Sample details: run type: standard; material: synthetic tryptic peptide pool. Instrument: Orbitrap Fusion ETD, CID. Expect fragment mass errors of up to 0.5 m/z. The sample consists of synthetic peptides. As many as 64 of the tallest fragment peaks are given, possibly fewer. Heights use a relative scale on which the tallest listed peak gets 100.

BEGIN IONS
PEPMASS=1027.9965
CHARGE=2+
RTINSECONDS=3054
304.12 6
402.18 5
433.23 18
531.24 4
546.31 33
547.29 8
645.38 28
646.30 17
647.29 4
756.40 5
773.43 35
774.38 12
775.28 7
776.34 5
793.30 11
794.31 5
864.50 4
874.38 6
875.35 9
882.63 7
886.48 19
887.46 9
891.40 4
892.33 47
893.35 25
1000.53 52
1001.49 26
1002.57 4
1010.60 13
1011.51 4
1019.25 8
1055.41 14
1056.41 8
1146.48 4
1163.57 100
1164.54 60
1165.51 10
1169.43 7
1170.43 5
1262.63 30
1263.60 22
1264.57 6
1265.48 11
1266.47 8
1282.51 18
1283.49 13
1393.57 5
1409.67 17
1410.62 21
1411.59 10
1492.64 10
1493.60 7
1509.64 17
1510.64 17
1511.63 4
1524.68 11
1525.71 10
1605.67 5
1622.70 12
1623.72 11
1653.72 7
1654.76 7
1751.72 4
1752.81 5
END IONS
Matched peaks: 304.12 y2, 433.23 y3, 546.31 y4, 645.38 y5, 773.43 y6, 886.48 y7, 1000.53 y8, 1163.57 y9, 1262.63 y10, 1409.67 y11, 1524.68 y12, 1653.72 y13, 891.40 y14 2+, 402.18 b3, 531.24 b4, 793.30 b6, 892.33 b7, 1055.41 b8, 1169.43 b9, 1282.51 b10, 1410.62 b11, 1509.64 b12, 1622.70 b13, 1751.72 b14, 756.40 y6-NH3, 1146.48 y9-NH3, 874.38 b7-H2O, 875.35 b7-NH3, 1265.48 b10-NH3, 1393.57 b11-NH3, 1492.64 b12-NH3, 1605.67 b13-NH3, 864.50 a7, 547.29 y4 13C, 774.38 y6 13C, 794.31 b6 13C, 887.46 y7 13C, 893.35 b7 13C, 1001.49 y8 13C, 1056.41 b8 13C, 1164.54 y9 13C, 1170.43 b9 13C, 1263.60 y10 13C, 1266.47 b10-NH3 13C, 1283.49 b10 13C, 1411.59 b11 13C, 1493.60 b12-NH3 13C, 1510.64 b12 13C, 1525.71 y12 13C, 1623.72 b13 13C, 1654.76 y13 13C, 1752.81 b14 13C
Call: C(cam)LQEDFVYNLQVLEER
Est. probability: 0.99
Modified residues: carbamidomethylation on C1
Molecular formula: C90H139N23O30S
Precursor error: +0.3 ppm
Cleavages seen: 13 of 15
Order not shown by the fragments: C1-L2, E15-R16